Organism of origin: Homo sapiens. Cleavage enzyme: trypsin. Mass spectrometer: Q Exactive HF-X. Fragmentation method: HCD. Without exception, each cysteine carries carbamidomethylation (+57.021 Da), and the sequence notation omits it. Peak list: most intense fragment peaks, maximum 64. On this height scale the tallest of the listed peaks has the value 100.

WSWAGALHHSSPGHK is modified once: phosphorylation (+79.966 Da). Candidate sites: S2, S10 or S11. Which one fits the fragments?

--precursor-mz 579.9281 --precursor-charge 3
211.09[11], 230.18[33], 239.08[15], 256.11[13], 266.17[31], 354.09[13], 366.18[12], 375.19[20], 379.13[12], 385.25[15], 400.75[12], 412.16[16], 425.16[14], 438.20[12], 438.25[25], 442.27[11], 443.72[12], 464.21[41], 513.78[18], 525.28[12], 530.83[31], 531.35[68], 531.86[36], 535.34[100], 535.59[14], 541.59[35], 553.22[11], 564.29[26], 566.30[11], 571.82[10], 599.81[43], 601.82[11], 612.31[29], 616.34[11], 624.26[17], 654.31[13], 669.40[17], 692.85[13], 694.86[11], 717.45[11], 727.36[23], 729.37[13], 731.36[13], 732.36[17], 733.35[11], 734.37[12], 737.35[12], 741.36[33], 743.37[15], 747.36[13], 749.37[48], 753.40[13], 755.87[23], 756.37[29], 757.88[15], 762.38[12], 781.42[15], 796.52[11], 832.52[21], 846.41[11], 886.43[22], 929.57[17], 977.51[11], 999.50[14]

The site is S2: WS(ph)WAGALHHSSPGHK. A fit to y12(2+) at 599.81, y6 at 612.31 and y7 at 749.37 is obtained with S2 and not with S10. The observation of y12(2+) at 599.81, y6 at 612.31 and y7 at 749.37 is consistent with S2 and inconsistent with S11.

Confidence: 99%
Identified fragments: {"y7": 749.37, "y12(2+)": 599.81, "y6": 612.31, "y11(2+)": 564.29, "y4": 438.25, "y14-H3PO4(2+)": 727.36, "y8": 886.43, "y7(2+)": 375.19, "y7-H2O": 731.36, "b2-H3PO4": 256.11, "y13(2+)": 692.85, "b2": 354.09, "y8(2+)": 443.72, "y7-H2O(2+)": 366.18, "y5": 525.28}